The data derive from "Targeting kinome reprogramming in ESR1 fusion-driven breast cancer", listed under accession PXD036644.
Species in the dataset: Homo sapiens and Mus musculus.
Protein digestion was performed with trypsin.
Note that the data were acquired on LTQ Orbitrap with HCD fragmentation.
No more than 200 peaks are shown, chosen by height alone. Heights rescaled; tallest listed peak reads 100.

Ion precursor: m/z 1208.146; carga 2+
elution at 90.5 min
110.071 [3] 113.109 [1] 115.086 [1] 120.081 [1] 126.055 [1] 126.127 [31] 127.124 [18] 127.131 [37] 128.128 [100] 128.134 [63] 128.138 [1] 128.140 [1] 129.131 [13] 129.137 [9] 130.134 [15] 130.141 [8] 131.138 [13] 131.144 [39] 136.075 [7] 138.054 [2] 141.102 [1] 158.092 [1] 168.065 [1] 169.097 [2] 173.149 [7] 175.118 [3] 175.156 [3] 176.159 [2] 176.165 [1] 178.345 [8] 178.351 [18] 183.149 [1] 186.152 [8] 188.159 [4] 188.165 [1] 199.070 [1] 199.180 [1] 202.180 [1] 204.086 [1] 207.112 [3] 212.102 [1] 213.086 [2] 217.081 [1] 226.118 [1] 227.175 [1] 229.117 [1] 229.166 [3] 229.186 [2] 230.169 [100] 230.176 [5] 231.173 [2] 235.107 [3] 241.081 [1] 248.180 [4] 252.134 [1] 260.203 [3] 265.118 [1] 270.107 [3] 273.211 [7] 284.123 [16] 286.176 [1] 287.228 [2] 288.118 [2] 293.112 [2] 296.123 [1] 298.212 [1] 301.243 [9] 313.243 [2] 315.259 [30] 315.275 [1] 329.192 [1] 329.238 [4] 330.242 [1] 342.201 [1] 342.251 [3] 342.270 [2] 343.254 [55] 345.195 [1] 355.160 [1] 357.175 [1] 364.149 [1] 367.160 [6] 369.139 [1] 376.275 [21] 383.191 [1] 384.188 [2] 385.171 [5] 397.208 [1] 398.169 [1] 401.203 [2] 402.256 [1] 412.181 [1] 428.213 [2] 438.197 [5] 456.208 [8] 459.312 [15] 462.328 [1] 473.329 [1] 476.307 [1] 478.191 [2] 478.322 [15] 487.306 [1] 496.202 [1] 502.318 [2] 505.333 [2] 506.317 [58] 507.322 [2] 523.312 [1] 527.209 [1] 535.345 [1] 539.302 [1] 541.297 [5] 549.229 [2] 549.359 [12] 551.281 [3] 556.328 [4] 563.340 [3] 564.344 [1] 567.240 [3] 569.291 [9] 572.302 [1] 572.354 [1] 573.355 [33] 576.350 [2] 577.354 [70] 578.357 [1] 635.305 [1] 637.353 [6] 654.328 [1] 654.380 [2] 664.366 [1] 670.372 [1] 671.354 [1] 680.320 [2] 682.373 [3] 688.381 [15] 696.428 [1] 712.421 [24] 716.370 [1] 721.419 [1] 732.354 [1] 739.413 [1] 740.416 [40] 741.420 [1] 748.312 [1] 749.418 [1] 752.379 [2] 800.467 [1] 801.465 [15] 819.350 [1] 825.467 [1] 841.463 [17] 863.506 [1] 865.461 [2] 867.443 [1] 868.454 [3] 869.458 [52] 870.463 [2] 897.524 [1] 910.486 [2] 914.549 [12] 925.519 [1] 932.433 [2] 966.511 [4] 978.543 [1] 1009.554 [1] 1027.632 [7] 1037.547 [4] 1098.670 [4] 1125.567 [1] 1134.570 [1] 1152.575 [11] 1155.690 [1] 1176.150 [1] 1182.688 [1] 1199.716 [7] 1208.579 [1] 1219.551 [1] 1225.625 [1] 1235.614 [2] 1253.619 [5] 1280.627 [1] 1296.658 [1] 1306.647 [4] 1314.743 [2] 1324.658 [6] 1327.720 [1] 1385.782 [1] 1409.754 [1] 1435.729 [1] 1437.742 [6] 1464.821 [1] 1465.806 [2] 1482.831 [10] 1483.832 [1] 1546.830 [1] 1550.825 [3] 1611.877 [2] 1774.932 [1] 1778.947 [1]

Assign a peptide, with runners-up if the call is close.
(+229.16)-LYAYEPADTALLLDNM(+15.99)K(+229.16)
Chance of being right: 0.99
Other possibilities: none

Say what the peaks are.
126.127 → reporter ion
127.124 → reporter ion
127.131 → reporter ion
128.128 → reporter ion
128.134 → reporter ion
128.138 → reporter ion
128.140 → reporter ion
129.131 → reporter ion
129.137 → reporter ion
130.134 → reporter ion
130.141 → reporter ion
131.138 → reporter ion
131.144 → reporter ion
136.075 → imm. Y
141.102 → PA-CO internal
169.097 → PA internal
199.070 → DT-H2O internal
199.180 → LL-CO internal
207.112 → YA-CO internal
217.081 → DT internal
227.175 → LL internal
229.117 → LD internal
230.169 → tag ion
231.173 → tag ion+i
235.107 → YA internal
265.118 → YE-CO internal
270.107 → ADT-H2O internal
284.123 → PAD internal
286.176 → TAL internal
288.118 → ADT internal
293.112 → YE internal
298.212 → ALL internal
315.259 → a1
342.201 → LLD internal
343.254 → b1
364.149 → AYE internal
376.275 → y1
385.171 → PADT internal
398.169 → YAY internal
401.203 → DTAL internal
456.208 → PADTA internal
459.312 → y2-CH4SO
478.322 → a2
506.317 → b2
507.322 → b2+i
523.312 → y2
527.209 → YAYE internal
549.359 → a3
569.291 → PADTAL internal
573.355 → y3-CH4SO
577.354 → b3
578.357 → b3+i
637.353 → y3
688.381 → y4-CH4SO
712.421 → a4
740.416 → b4
741.420 → b4+i
752.379 → y4
801.465 → y5-CH4SO
841.463 → a5
865.461 → y5
869.458 → b5
870.463 → b5+i
914.549 → y6-CH4SO
966.511 → b6
978.543 → y6
1009.554 → a7
1027.632 → y7-CH4SO
1037.547 → b7
1098.670 → y8-CH4SO
1134.570 → b8-H2O
1152.575 → b8
1176.150 → precursor-CH4SO^2
1199.716 → y9-CH4SO
1225.625 → a9
1235.614 → b9-H2O
1253.619 → b9
1296.658 → a10
1306.647 → b10-H2O
1314.743 → y10-CH4SO
1324.658 → b10
1385.782 → y11-CH4SO
1409.754 → a11
1437.742 → b11
1482.831 → y12-CH4SO
1483.832 → y12-CH4SO+i
1546.830 → y12
1550.825 → b12
1611.877 → y13-CH4SO
1774.932 → y14-CH4SO
1778.947 → b14

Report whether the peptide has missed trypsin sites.
No.